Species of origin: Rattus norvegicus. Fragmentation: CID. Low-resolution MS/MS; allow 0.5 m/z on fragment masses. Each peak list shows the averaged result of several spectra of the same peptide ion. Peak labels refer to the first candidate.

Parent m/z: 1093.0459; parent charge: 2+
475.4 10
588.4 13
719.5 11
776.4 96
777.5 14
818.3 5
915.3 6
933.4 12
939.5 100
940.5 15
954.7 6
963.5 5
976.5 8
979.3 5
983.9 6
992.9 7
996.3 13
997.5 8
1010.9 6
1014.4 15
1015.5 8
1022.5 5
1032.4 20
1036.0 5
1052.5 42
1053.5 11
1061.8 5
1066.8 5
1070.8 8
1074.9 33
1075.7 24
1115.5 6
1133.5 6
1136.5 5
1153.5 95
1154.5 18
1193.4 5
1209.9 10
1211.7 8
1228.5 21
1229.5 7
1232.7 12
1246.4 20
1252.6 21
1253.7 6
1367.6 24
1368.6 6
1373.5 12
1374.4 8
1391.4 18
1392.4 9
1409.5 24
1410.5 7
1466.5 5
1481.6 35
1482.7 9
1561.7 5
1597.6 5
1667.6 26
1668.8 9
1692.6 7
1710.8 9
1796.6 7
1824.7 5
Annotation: 939.5: y8 | 776.4: y7 | 1153.5: y10 | 1052.5: y9 | 1481.6: y13 | 1667.6: y14 | 1367.6: y12 | 1409.5: b12 | 1252.6: y11 | 1228.5: b11-H2O | 1246.4: b11 | 1032.4: b9 | 1391.4: b12-H2O | 1154.5: y10 isotope | 1014.4: b9-H2O | 940.5: y8 isotope | 777.5: y7 isotope | 588.4: y5 | 933.4: b8 | 719.5: y6 | 1053.5: y9 isotope | 475.4: y4 | 1482.7: y13 isotope | 1710.8: b15 | 1392.4: b12-H2O isotope | 1015.5: b9-H2O isotope | 992.9: y17^2 | 1410.5: b12 isotope | 1692.6: b15-H2O | 1115.5: b10-H2O | 1253.7: y11 isotope | 1368.6: y12 isotope | 915.3: b8-H2O | 1133.5: b10 | 983.9: y17-H2O^2 | 1597.6: b14 | 1824.7: b16 | 1466.5: b13 | 818.3: b7 | 1136.5: y10-NH3
Proposed peptide: LSTSEWNDVTLYGMLNTLK (high, 99%)
Mods: none
Chemical formula: C97H153N23O32S
Calculated monoisotopic mass: 2184.0773 Da
Intensity explained: 78%
Backbone bonds with an ion: 13 of 18